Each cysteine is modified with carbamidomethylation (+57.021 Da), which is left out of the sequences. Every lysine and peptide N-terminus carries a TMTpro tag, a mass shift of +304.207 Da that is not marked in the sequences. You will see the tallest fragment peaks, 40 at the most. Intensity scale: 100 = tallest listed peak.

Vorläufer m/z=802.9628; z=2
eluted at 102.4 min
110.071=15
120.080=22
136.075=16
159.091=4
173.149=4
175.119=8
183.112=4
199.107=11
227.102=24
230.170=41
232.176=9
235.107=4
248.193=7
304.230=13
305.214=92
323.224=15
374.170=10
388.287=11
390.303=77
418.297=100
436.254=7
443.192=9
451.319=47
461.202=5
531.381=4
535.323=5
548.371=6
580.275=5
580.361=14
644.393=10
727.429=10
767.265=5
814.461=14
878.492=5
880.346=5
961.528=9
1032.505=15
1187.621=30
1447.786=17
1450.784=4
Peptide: LPEFSFEK
Confidence: very strong
PTMs: only the fixed ones
Monoisotopic mass: 1603.9107 Da
Precursor error: +0.2 ppm
Share of listed intensity explained: 68%
Bonds covered: 6 of 7
Protein: Endoplasmic reticulum junction formation protein lunapark (Lnpk, Q7TQ95)
Protein positions: 312-319
Protein's organism: Mus musculus
Observed mass: 1603.911 Da
Fragment matches: 120.080 (immonium F); 199.107 (PE-28 internal); 227.102 (PE internal); 235.107 (FS internal); 305.214 (cleaved tag); 374.170 (PEF internal); 390.303 (a1); 418.297 (b1); 451.319 (y1); 461.202 (PEFS internal); 580.361 (y2); 644.393 (b3); 727.429 (y3); 814.461 (y4); 878.492 (b5); 961.528 (y5); 1187.621 (y7)

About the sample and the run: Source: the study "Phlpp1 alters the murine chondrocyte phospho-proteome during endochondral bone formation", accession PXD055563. The sample was obtained from Mus musculus. Experimental condition: material: chondrocytes; extract: total protein (unenriched); fraction: 12. Peptides were produced with trypsin as the protease. Note that the instrument was Orbitrap Fusion Lumos.